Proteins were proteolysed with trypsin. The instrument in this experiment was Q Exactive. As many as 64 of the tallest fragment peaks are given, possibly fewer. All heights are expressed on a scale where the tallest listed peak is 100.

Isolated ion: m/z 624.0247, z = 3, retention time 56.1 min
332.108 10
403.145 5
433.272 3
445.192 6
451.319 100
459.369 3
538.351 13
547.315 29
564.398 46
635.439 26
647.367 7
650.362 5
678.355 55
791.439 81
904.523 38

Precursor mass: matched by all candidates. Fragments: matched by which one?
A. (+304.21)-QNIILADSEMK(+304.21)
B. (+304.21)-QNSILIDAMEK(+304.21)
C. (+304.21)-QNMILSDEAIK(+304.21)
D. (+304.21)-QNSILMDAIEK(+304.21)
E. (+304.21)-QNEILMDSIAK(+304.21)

C
For the b and y ions, the match counts are 3 for A, 3 for B, 8 for C, 3 for D and 4 for E.

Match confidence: firm, 99%
Peaks accounted for: {"int SDE": 332.108, "int SDEA": 403.145, "b1": 433.272, "int LSDE": 445.192, "y1": 451.319, "b2": 547.315, "y2": 564.398, "y3": 635.439, "a3": 650.362, "b3": 678.355, "b4": 791.439, "b5": 904.523}